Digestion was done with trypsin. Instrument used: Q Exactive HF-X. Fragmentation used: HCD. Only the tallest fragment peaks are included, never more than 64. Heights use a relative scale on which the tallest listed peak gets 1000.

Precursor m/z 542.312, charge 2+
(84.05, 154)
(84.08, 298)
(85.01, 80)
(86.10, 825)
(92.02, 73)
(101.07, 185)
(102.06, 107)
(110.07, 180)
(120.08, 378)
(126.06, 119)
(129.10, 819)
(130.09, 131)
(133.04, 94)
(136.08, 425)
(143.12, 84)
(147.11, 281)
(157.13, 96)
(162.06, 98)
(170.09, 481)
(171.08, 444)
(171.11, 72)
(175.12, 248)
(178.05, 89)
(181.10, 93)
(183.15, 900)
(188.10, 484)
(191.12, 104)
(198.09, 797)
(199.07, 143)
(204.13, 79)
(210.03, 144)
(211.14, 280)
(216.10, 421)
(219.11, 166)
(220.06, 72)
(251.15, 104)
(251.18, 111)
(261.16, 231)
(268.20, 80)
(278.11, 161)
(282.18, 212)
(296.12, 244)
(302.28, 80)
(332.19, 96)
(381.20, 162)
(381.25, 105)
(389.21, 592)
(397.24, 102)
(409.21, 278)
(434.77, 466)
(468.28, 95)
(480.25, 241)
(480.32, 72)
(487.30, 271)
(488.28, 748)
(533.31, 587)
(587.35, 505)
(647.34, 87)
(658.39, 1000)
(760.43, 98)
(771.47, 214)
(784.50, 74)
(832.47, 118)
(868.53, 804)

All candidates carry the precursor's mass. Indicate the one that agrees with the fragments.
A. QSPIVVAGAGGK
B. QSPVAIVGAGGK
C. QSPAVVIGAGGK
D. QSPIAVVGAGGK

Option: D; peptide: QSPIAVVGAGGK.

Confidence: confident
Fragment matches: [(658.39, "y8"), (183.15, "internal-PI-CO"), (86.10, "immonium L/I"), (129.10, "y1-H2O"), (868.53, "y10"), (198.09, "b2-H2O"), (488.28, "y6"), (389.21, "y5"), (533.31, "p-H2O²⁺"), (587.35, "y7"), (188.10, "a2"), (434.77, "y10²⁺"), (216.10, "b2"), (84.08, "immonium K-NH3"), (147.11, "y1"), (211.14, "internal-PI"), (409.21, "b4-NH3"), (296.12, "b3-NH3"), (480.25, "b5-NH3"), (261.16, "y3"), (771.47, "y9"), (282.18, "internal-PIA"), (101.07, "a1"), (84.05, "immonium Q-NH3"), (199.07, "b2-NH3"), (130.09, "y1-NH3"), (332.19, "y4"), (143.12, "internal-AV-CO"), (204.13, "y2"), (480.32, "internal-PIAVV"), (171.11, "internal-AV")]